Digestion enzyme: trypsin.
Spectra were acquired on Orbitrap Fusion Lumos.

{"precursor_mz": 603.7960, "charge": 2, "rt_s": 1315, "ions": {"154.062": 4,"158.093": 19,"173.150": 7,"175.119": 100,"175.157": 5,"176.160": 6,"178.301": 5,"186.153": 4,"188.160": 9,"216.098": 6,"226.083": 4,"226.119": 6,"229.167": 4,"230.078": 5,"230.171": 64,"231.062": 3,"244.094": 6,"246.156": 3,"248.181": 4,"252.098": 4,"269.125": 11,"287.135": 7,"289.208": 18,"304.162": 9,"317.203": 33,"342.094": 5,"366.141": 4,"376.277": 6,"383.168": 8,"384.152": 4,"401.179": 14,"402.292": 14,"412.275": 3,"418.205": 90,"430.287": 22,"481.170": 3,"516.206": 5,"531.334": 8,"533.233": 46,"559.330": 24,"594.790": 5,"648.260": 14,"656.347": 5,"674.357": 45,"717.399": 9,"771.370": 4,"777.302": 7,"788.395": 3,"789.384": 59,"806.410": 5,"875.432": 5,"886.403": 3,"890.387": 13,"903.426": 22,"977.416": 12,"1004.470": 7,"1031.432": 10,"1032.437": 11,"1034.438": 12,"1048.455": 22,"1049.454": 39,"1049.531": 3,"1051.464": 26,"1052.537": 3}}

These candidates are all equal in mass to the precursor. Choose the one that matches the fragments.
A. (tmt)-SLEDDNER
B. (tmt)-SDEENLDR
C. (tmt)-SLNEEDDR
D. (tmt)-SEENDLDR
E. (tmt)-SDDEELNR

A - (tmt)-SLEDDNER. b and y ions matched: 13 for A, 3 for B, 5 for C, 3 for D and 3 for E.

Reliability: confident
Peaks accounted for: 175.119 [y1], 304.162 [y2], 418.205 [y3], 533.233 [y4], 648.260 [y5], 777.302 [y6], 890.387 [y7], 317.203 [b1], 430.287 [b2], 559.330 [b3], 674.357 [b4], 789.384 [b5], 903.426 [b6], 158.093 [y1-NH3], 287.135 [y2-NH3], 401.179 [y3-NH3], 516.206 [y4-NH3], 412.275 [b2-H2O], 656.347 [b4-H2O], 771.370 [b5-H2O], 886.403 [b6-NH3], 289.208 [a1], 402.292 [a2], 531.334 [a3], 875.432 [a6], 594.790 [p-H2O(2+)], 216.098 [NE-CO internal], 226.083 [NE-H2O internal], 230.078 [DN internal], 231.062 [DD internal], 244.094 [NE internal], 230.171 [whole tag]